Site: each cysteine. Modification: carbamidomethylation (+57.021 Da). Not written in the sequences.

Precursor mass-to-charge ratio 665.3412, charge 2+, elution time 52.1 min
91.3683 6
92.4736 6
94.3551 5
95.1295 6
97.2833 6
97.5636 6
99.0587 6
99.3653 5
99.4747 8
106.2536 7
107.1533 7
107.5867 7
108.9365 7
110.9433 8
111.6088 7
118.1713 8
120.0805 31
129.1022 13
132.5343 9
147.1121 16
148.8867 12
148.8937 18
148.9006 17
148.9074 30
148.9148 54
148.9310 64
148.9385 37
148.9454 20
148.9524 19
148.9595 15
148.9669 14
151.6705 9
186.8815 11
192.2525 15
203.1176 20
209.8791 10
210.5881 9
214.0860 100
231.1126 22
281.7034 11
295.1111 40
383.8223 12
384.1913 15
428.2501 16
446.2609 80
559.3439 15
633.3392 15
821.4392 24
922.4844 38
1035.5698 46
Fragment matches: 147.11 [y(1)], 446.26 [y(4)], 559.34 [y(5)], 821.44 [y(7)], 922.48 [y(8)], 1035.57 [y(9)], 295.11 [b(2)], 129.10 [y(1)-H2O], 428.25 [y(4)-H2O], 231.11 [b(2)-CH4SO], 633.34 [p-CH4SO++], 120.08 [F immonium]
Putative peptide: FM(+15.99)LTDFLPTTK (prob. 0.99)
Molecular formula: C62H96N12O18S
Mass error: -0.6 ppm
Intensity explained: 36%
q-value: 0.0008
Precursor neutral mass: 1328.668 Da

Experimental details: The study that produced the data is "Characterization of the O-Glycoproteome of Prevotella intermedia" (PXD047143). Species of origin: Prevotella intermedia ATCC 25611 = DSM 20706. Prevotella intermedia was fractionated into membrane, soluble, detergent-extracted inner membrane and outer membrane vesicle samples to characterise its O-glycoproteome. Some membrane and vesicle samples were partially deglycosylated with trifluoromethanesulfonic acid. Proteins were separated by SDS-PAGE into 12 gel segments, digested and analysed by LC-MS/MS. Experimental condition: strain: ATCC 25611. Protein cleavage by trypsin. Acquisition instrument: Orbitrap Fusion Lumos.